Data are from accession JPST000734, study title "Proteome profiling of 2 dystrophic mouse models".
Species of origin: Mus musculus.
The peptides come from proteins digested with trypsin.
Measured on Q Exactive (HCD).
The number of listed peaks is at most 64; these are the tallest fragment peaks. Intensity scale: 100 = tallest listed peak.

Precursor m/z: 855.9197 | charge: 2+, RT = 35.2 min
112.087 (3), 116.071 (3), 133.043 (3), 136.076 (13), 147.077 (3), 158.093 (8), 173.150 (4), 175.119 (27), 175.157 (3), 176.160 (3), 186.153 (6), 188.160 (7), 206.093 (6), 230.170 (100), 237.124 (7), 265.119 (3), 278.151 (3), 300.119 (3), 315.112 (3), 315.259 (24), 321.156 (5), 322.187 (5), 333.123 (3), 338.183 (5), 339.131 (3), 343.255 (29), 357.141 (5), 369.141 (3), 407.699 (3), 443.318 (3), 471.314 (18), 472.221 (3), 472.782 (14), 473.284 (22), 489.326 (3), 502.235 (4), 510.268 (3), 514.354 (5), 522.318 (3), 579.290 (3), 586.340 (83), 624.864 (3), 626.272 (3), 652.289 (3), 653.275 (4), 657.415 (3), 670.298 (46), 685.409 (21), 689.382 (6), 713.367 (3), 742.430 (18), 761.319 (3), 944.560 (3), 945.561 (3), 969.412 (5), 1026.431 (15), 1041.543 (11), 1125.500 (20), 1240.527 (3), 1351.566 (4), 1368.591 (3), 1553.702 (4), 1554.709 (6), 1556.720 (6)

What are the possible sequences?
- [TMT6plex]-IQDVGPSDC[Carbamidomethyl]ATYR [99%]

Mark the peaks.
y1 = 175.119, y2 = 338.183, y4 = 510.268, y5 = 670.298, y8 = 969.412, y9 = 1026.431, y10 = 1125.500, y11 = 1240.527, y12 = 1368.591, b1 = 343.255, b2 = 471.314, b3 = 586.340, b4 = 685.409, b5 = 742.430, b8 = 1041.543, y1-NH3 = 158.093, y2-NH3 = 321.156, y5-H2O = 652.289, y5-NH3 = 653.275, y12-NH3 = 1351.566, a1 = 315.259, a2 = 443.318, a4 = 657.415, internal TY-CO = 237.124, internal TY = 265.119, internal PSD = 300.119, internal C[Carbamidomethyl]AT-H2O = 315.112, internal C[Carbamidomethyl]AT = 333.123, internal GPSD = 357.141, imm(R-NH3) = 112.087, imm(C(cam)) = 133.043, imm(Y) = 136.076, intact tag = 230.170

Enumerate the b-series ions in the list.
b1, b2, b3, b4, b5 and b8.

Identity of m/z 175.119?
The peak at m/z 175.119 is the ion y1, which here means the last residue (R), charge 1+.

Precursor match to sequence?
Calculation gives m/z 855.9196, hence an error of +0.2 ppm.

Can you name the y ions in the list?
y1, y2, y4, y5, y8, y9, y10, y11 and y12.